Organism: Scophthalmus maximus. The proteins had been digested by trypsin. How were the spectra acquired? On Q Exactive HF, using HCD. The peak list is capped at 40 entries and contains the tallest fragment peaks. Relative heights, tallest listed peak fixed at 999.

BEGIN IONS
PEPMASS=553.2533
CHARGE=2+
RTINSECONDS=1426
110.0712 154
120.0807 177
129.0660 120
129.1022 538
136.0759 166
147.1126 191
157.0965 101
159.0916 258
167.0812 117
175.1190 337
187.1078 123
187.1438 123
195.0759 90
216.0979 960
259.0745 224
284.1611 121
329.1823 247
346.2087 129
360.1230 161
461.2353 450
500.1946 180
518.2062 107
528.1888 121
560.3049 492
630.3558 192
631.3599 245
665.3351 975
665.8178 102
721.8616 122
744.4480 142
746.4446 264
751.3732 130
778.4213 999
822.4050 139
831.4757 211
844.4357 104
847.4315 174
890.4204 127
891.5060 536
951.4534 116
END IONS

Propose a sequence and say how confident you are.
[Gln->pyro-Glu]-QM[Oxidation]TWVDAQK
ID confidence: high, 99%

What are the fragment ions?
147.1126 is y1, 346.2087 is y3, 461.2353 is y4, 560.3049 is y5, 847.4315 is y7, 259.0745 is b2, 360.1230 is b3, 129.1022 is y1-H2O, 329.1823 is y3-NH3, 195.0759 is b2-CH4SO, 528.1888 is b4-H2O, 159.0916 is immonium W

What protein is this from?
non-specific serine/threonine protein kinase (F2P81_004748, A0A6A4TKL0), residues 55 to 63; the same sequence is also encoded elsewhere (other genes: 2).

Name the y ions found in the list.
y1, y3, y4, y5 and y7.